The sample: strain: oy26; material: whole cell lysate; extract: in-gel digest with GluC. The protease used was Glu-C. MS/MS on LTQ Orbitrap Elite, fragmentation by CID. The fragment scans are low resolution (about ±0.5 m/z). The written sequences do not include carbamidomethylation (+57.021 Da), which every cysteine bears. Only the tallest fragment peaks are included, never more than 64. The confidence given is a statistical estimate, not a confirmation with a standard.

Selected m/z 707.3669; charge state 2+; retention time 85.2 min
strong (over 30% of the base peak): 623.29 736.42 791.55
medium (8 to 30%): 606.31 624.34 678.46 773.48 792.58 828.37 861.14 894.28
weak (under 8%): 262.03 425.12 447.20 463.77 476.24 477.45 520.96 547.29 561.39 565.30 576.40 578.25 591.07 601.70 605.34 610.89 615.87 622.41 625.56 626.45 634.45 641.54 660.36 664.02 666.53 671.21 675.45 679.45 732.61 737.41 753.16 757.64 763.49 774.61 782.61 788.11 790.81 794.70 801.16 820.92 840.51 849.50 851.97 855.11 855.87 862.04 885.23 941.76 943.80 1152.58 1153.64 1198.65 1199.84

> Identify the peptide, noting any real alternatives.
SKYSVLLPTYNE - 99%

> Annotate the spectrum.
{"623.29": "y5", "791.55": "b7", "736.42": "y6", "678.46": "b6", "792.58": "b7+i", "624.34": "y5+i", "773.48": "b7-H2O", "606.31": "y5-NH3", "737.41": "y6+i", "849.50": "y7", "565.30": "b5", "660.36": "b6-H2O", "679.45": "b6+i", "547.29": "b5-H2O", "763.49": "a7", "605.34": "y5-H2O", "1198.65": "y10", "1199.84": "y10+i"}

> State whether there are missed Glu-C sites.
No missed cleavages.

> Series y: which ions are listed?
y5, y6, y7 and y10.

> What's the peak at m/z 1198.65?
Peak at m/z 1198.65, assigned y10: the last 10 residues (YSVLLPTYNE), charge 1+.